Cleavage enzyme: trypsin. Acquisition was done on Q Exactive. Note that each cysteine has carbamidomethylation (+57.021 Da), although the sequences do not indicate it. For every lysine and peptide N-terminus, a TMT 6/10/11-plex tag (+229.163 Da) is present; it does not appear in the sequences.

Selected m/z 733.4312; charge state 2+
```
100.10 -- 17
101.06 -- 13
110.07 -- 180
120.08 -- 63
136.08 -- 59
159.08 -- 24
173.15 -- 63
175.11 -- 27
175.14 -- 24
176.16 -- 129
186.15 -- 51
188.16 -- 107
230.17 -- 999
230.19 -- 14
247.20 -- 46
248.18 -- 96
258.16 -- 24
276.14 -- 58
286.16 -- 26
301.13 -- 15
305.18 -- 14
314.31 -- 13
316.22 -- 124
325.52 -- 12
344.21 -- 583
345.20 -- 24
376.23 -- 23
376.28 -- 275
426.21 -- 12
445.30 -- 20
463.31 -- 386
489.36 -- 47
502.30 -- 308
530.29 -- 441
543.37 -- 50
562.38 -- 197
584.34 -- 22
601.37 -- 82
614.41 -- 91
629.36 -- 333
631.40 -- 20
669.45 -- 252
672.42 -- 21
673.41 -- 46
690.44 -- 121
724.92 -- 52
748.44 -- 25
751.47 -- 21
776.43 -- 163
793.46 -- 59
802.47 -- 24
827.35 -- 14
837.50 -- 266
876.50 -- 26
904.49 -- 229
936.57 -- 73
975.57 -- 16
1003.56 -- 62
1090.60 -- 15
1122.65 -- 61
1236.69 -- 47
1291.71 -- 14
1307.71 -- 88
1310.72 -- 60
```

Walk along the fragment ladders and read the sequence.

Converting the precursor at m/z 733.4312 (2+) to neutral mass gives 1464.848 Da.

y-ion series, C-terminus onward, starting at 19.018 (water plus a proton):
y1 376.28: +357.26 = K(+229.16)
y2 463.31: +87.03 = S
y3 562.38: +99.07 = V
y4 690.44: +128.06 = Q
y5 837.50: +147.06 = F
y6 936.57: +99.07 = V
y7 1122.65: +186.08 = W
Spacing between the final y ion and MH+: 343.21 = N with the terminal +229.16

b series, reading in from the N-terminus, initial value a proton (1.007):
b1 344.21: +343.20 = N with the terminal +229.16
b2 530.29: +186.08 = W
b3 629.36: +99.07 = V
b4 776.43: +147.07 = F
b5 904.49: +128.06 = Q
b6 1003.56: +99.07 = V
Mass difference, last b ion to MH+ minus H2O: 444.28 = possibly K(+229.16) + S

The assignment is NWVFQVSK, and calculation gives its mass as 1464.849 Da.

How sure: 0.99
Identified fragments: y1+ at 376.28 | y2+ at 463.31 | y3+ at 562.38 | y4+ at 690.44 | y5+ at 837.50 | y6+ at 936.57 | y7+ at 1122.65 | b1+ at 344.21 | b2+ at 530.29 | b3+ at 629.36 | b4+ at 776.43 | b5+ at 904.49 | b6+ at 1003.56 | y2-H2O+ at 445.30 | y4-H2O+ at 672.42 | y4-NH3+ at 673.41 | a1+ at 316.22 | a2+ at 502.30 | a3+ at 601.37 | a5+ at 876.50 | precursor-NH3++ at 724.92 | int. WV-CO at 258.16 | int. FQ at 276.14 | int. WV at 286.16 | F immonium at 120.08 | whole tag at 230.17